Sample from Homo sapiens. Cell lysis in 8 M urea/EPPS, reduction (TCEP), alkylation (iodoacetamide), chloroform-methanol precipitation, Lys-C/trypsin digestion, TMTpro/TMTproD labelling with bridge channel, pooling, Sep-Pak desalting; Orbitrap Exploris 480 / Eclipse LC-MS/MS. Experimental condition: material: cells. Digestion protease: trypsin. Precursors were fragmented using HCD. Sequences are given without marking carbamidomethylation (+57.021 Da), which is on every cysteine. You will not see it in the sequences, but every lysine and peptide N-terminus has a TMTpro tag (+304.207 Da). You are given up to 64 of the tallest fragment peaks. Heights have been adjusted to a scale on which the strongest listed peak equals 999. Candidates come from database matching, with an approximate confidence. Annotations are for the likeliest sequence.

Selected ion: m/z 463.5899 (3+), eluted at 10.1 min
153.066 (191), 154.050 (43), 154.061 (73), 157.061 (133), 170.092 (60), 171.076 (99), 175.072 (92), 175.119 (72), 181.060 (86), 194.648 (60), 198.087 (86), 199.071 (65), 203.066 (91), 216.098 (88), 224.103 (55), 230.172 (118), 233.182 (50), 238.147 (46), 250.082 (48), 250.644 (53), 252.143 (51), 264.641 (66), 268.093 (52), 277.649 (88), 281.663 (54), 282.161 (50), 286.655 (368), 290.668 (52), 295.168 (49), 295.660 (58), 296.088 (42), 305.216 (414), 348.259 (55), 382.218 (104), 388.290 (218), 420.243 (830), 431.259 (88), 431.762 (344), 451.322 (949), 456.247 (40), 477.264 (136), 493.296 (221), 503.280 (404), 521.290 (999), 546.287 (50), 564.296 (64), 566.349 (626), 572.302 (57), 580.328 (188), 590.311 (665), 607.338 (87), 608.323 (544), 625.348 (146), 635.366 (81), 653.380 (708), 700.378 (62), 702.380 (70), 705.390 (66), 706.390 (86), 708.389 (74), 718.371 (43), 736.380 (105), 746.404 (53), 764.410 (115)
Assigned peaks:
- y1 +K, 451.322
- y2 +D, 566.349
- y3 +S, 653.380
- b1 +D, 420.243
- b2 +T, 521.290
- b3 +S, 608.323
- b4 +Q, 736.380
- y3-H2O, 635.366
- y4-NH3, 764.410
- y4-H2O²⁺, 382.218
- b2-H2O, 503.280
- b3-H2O, 590.311
- b4-H2O, 718.371
- a2, 493.296
- a3, 580.328
- a4, 708.389
- internal SD-CO, 175.072
- internal SQ-H2O, 198.087
- internal SD, 203.066
- internal SQ, 216.098
- tag ion, 305.216
Putative peptide: DTSQSDK
ID confidence: 98%
Molecular formula: C45[13C]14H99N11[15N]4O22
Precursor mass error: +2.8 ppm
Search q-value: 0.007
Protein: Calpastatin (CAST, P20810)
Position in protein: 559-565
Organism: Homo sapiens
Observed mass: 1387.748 Da
Order not shown by the fragments: none